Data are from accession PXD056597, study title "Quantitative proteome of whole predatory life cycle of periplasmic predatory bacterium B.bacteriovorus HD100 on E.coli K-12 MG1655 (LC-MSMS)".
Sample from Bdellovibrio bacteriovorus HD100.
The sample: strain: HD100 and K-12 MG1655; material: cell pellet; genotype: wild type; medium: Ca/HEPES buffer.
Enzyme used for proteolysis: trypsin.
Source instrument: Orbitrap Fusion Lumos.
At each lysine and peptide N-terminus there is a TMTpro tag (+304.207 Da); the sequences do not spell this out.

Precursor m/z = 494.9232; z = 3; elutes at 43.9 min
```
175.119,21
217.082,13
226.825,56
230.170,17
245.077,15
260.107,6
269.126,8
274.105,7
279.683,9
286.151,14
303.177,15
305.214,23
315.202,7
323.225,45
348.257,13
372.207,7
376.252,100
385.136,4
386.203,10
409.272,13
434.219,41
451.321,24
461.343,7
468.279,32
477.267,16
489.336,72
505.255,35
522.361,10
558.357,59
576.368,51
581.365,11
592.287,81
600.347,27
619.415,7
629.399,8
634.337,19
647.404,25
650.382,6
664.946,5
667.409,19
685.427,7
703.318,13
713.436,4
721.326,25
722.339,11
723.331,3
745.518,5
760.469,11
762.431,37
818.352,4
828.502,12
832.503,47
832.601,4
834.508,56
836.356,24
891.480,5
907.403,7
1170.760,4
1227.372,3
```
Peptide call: AISADESAMQR
Reliability: 0.99
Modifications: only the fixed ones; Precursor error: +0.6 ppm; Share of listed intensity explained: 58%; Protein: Serine protein kinase (prkA, Q6MR70); Location: 533-543; Species: Bdellovibrio bacteriovorus; Stretches of unproven order: none
Peak labels: 175.119 = y1+ | 303.177 = y2+ | 434.219 = y3+ | 505.255 = y4+ | 592.287 = y5+ | 721.326 = y6+ | 836.356 = y7+ | 376.252 = b1+ | 489.336 = b2+ | 576.368 = b3+ | 647.404 = b4+ | 762.431 = b5+ | 891.480 = b6+ | 286.151 = y2-NH3+ | 703.318 = y6-H2O+ | 818.352 = y7-H2O+ | 558.357 = b3-H2O+ | 629.399 = b4-H2O+ | 348.257 = a1+ | 461.343 = a2+ | 217.082 = int ES | 245.077 = int DE | 260.107 = int MQ | 274.105 = int SAD | 305.214 = whole tag